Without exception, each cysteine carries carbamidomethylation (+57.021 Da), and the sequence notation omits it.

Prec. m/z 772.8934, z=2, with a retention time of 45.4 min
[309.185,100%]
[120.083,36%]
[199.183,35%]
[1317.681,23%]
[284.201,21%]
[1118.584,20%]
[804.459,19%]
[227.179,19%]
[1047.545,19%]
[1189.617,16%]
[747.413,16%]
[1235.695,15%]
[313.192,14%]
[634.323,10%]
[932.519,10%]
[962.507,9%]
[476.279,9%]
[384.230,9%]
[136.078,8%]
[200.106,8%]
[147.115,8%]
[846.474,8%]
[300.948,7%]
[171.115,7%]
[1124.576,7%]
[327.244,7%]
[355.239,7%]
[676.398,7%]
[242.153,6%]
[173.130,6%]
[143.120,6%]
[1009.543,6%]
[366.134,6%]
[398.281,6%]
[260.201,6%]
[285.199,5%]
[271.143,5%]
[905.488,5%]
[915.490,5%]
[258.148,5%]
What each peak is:
- y1 +K, 147.115
- y6, 634.323
- y7 +L, 747.413
- y8 +V, 846.474
- y9 +Y, 1009.543
- y10 +D, 1124.576
- b2 +GL, 171.115
- b3 +S, 258.148
- a2, 143.120
- Y immonium, 136.078
Suggested sequence: GLSYDYVLSQGQSK
Probability correct: 90%
Precursor mass error: +13.2 ppm; Explained intensity: 15%; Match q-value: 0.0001; From protein: Putative 2-succinyl-6-hydroxy-2,4-cyclohexadiene-1-carboxylate synthase (menH, A0A7Z8CZD5); Measured neutral mass: 1543.772 Da
Another precursor seems to contribute: ILGAAADQGASLSEIK (2+, m/z 772.43): b2 227.179, y2 260.201, b3 284.201, b4 355.239, y4 476.279, y6 676.398, y8 804.459, y9 932.519, y10 1047.545, y11 1118.584, y12 1189.617, y14 1317.681

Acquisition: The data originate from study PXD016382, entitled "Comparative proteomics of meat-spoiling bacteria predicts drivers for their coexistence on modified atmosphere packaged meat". The sample: material: bacterial cells; medium: meat simulation medium; time: exponential growth phase. The digesting enzyme was trypsin. Mass spectrometer Q Exactive HF-X, fragmentation HCD.